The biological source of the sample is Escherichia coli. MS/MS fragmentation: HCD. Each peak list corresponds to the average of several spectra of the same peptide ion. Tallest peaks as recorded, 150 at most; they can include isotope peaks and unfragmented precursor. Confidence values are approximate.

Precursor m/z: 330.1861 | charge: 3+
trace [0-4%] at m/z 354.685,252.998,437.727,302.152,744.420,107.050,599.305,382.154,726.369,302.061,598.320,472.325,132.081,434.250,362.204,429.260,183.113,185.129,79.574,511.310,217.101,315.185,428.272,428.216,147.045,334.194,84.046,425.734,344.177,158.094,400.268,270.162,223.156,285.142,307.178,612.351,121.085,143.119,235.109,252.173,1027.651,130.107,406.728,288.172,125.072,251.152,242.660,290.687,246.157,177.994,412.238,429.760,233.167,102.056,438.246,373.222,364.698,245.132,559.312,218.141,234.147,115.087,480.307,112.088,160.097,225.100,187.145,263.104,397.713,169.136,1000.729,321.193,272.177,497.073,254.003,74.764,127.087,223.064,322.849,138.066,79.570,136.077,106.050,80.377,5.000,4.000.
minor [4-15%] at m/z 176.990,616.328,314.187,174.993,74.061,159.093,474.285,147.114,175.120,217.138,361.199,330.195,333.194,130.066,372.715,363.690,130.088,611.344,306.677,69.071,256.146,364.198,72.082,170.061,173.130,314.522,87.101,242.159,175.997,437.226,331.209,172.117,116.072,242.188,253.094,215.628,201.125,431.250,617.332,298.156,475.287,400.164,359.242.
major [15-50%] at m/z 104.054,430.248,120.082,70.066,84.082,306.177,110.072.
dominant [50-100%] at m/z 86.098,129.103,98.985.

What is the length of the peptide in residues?
Peptide length = 7 residues.

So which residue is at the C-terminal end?
The residue is lysine (K).

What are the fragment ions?
70.066 is immonium P; 74.061 is y1(2+); 84.082 is immonium K-NH3; 86.098 is immonium L/I; 87.101 is immonium L/I M+1; 104.054 is immonium M; 129.103 is y1-H2O; 130.088 is y1-NH3; 130.107 is y1-H2O M+1; 147.114 is y1; 159.093 is immonium W; 160.097 is immonium W M+1; 215.628 is y3(2+); 217.138 is a2; 218.141 is a2 M+1; 245.132 is b2; 315.185 is y2-H2O; 333.194 is y2; 334.194 is y2 M+1; 364.198 is y5-NH3(2+); 364.698 is y5-NH3(2+) M+1; 372.715 is y5(2+); 373.222 is b3; 412.238 is y3-H2O; 428.272 is int. IKW; 429.260 is y6(2+); 429.760 is y6(2+) M+1; 430.248 is y3; 431.250 is y3 M+1; 559.312 is b4; 598.320 is y4-H2O; 599.305 is y4-NH3; 616.328 is y4; 617.332 is y4 M+1; 744.420 is y5

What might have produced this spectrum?
MIKWPWK
Match probability: 0.99

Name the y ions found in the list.
y1, y2, y3, y4, y5 and y6.

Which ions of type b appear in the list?
b2, b3 and b4.